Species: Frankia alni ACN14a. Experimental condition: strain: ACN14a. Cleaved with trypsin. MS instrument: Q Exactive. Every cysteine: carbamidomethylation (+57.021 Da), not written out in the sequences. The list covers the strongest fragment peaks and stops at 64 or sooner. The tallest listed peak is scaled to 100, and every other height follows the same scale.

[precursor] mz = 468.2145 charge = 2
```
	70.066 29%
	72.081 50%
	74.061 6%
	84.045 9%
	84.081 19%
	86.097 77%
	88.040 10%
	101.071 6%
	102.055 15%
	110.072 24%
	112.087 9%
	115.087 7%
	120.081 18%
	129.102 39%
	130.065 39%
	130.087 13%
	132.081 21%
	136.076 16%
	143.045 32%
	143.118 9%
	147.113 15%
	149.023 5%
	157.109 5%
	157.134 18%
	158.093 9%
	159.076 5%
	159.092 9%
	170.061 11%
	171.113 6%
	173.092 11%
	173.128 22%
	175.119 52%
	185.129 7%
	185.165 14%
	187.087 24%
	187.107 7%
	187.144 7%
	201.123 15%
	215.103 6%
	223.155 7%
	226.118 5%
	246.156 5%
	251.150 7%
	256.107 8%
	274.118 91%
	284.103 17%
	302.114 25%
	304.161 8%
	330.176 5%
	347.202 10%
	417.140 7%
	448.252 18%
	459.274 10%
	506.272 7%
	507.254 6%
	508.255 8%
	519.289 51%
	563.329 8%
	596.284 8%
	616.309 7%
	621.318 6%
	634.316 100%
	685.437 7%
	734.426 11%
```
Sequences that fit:
1. DWDATTAR [confident]
Formula: C39H58N12O15
Calculated monoisotopic mass: 934.4145 Da
Mass error: -0.0 ppm
Matched intensity: 38%
Bond coverage: 6 of 7
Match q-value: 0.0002
From protein: Aldo/keto oxidoreductase, NAD(P)-dependent, related to aryl-alcohol dehydrogenases (FRAAL3972, Q0RIQ3)
Position in protein: 224-231
Order taken from the database: D1-W2
Matched peaks: {"634.316": "y6", "274.118": "a2", "175.119": "y1", "519.289": "y5", "302.114": "b2", "448.252": "y4", "284.103": "b2-H2O", "88.040": "a1", "347.202": "y3", "159.092": "imm. W", "112.087": "imm. R-NH3", "158.093": "y1-NH3", "417.140": "b3", "616.309": "y6-H2O", "74.061": "imm. T", "157.109": "y1-H2O", "330.176": "y3-NH3", "246.156": "y2"}